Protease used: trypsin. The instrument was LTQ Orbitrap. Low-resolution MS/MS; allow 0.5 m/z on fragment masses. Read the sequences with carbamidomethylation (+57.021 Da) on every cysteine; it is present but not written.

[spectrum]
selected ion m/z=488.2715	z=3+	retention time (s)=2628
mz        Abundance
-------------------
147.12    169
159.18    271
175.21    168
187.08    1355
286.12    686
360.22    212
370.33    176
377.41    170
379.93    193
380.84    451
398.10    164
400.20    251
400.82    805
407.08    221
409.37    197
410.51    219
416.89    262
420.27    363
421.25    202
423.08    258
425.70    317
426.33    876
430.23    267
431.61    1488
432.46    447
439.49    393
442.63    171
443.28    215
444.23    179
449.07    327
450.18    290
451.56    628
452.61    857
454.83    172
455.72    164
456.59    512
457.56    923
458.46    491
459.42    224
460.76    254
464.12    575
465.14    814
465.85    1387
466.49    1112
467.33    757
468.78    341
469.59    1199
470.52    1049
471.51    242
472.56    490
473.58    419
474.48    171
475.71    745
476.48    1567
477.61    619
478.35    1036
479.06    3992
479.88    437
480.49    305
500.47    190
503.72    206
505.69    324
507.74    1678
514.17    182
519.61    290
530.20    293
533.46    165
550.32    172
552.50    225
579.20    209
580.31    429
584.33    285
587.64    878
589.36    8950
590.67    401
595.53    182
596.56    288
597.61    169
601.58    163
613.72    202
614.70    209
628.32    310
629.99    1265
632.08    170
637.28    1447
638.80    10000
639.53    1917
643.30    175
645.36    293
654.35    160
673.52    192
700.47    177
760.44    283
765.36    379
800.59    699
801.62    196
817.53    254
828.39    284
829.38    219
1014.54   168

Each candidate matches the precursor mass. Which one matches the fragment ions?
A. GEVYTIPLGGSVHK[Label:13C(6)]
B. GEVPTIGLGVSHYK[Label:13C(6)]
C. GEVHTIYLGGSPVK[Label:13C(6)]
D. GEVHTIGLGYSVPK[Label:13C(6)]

A
Ion matches (b and y): 15 for A, 7 for B, 13 for C and 10 for D.

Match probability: 99%
Ion assignments:
* 476.48 = y4
* 800.59 = y8
* 400.82 = y8^2+
* 457.56 = y9^2+
* 507.74 = y10^2+
* 589.36 = y11^2+
* 638.80 = y12^2+
* 426.33 = y12^3+
* 469.59 = y13^3+
* 187.08 = b2
* 286.12 = b3
* 760.44 = b7
* 465.85 = b9^2+
* 587.64 = b12^2+
* 629.99 = y12-18^2+
* 645.36 = b6-18
* 159.18 = a2
* 477.61 = y4 M+1
* 801.62 = y8 M+1